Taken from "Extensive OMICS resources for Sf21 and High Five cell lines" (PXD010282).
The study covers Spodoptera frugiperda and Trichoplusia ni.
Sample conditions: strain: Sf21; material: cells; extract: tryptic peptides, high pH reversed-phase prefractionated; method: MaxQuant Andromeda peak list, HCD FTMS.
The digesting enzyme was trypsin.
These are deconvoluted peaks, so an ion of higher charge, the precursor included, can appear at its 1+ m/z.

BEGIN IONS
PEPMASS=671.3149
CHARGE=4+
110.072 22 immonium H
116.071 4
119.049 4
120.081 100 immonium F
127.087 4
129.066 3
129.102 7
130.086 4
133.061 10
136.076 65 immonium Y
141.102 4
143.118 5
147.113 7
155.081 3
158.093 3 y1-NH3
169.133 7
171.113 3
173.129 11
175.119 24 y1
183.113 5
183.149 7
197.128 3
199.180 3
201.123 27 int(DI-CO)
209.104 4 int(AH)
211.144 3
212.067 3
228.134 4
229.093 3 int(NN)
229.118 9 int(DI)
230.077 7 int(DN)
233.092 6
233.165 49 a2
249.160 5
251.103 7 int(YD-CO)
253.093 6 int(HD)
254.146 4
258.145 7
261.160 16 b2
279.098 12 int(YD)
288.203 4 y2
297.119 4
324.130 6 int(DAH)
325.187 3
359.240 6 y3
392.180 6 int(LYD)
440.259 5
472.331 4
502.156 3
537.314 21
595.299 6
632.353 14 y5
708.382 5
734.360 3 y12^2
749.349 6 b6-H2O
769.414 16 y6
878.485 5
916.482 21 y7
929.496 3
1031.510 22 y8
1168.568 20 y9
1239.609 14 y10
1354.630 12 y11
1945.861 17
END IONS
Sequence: FLYDIDNNGYLDAHDFHC[Carbamidomethyl]LALR
Conf.: 0.99
Monoisotopic mass: 2681.2333 Da | Error: -1.0 ppm | Share of listed intensity explained: 71% | Bonds covered: 12 of 21 | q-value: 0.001 | Residues the ladder does not order: F1-L2, Y3-Y10, C18-L19